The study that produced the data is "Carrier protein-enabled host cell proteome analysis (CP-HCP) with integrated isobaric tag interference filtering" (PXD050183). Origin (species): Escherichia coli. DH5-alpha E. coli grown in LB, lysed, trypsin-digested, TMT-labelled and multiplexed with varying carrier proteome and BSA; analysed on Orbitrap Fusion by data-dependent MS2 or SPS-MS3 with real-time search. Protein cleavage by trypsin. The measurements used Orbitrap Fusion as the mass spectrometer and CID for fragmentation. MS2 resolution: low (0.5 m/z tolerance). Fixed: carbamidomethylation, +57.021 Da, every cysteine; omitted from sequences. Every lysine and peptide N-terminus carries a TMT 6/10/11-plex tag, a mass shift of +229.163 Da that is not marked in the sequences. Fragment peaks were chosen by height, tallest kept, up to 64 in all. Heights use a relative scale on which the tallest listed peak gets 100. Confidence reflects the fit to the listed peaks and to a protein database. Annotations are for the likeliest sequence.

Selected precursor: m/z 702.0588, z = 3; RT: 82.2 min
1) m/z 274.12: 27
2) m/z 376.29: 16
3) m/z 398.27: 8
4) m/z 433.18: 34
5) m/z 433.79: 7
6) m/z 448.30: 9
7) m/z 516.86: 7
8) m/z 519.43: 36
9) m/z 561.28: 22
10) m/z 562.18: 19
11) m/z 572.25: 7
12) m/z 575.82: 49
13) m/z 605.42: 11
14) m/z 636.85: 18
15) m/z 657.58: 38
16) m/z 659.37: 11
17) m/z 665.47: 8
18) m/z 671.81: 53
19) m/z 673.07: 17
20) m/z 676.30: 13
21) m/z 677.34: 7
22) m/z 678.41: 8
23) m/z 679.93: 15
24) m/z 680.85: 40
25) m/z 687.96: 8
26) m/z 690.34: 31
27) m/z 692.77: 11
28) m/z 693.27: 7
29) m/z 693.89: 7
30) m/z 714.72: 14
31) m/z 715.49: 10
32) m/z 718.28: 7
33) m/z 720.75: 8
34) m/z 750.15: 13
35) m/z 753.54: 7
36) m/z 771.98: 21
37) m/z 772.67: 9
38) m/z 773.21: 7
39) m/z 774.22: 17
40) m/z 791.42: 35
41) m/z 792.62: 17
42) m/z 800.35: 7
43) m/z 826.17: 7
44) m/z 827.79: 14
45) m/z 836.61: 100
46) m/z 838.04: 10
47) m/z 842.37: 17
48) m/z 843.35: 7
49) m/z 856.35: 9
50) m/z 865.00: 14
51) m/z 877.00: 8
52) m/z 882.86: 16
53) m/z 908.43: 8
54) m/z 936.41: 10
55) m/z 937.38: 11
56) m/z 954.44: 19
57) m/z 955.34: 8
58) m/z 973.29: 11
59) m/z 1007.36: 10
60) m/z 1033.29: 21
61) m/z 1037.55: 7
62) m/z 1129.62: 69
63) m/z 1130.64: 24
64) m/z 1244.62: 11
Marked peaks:
376.29	y1 +K
433.18	y2 +G
676.30	y4 +NE
791.42	y5 +D
954.44	y6 +Y
398.27	b5++
908.43	b6 +I
1037.55	b7 +E
519.43	b7++
575.82	b8++ +L
657.58	b9++ +Y
714.72	b10++ +D
771.98	b11++ +N
836.61	b12++ +E
865.00	b13++ +G
659.37	y4-NH3
936.41	y6-H2O
937.38	y6-NH3
677.34	y4 13C
955.34	y6 13C
Top candidate: HIPFAIELYDNEGK [0.99]
PTMs: only the fixed ones; Elemental formula: C92[13C]8H152N20[15N]2O27; Calculated mass: 2103.1406 Da; Error: +6.6 ppm; Share of listed intensity explained: 41%; Bonds covered: 9 of 13; Protein match: Aminopeptidase N (pepN, P04825); Position in protein: 482-495; Protein's organism: Escherichia coli